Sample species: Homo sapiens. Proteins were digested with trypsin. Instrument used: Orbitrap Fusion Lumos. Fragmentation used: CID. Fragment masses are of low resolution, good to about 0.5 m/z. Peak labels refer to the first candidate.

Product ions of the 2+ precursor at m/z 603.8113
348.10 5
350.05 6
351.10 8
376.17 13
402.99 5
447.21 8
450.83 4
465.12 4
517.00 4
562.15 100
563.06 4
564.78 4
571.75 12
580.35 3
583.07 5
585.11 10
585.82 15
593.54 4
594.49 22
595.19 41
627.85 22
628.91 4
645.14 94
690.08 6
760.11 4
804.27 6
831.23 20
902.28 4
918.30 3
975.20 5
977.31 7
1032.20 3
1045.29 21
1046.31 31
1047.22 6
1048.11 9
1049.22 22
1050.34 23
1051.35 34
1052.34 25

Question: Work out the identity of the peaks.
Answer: 402.99 = y(5), 517.00 = y(6), 645.14 = y(7), 760.11 = y(8), 831.23 = y(9), 376.17 = b(1), 447.21 = b(2), 562.15 = b(3), 804.27 = b(5), 918.30 = b(7), 975.20 = b(8), 348.10 = a(1), 594.49 = p-18^2, 563.06 = b(3) isotope

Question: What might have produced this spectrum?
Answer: (+304.21)-AADQNGGGGR
ID confidence: 0.99

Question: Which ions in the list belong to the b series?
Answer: b1, b2, b3, b5, b7 and b8.

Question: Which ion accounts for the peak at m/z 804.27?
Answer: m/z 804.27: b(5), the first 5 residues (AADQN), charge 1+.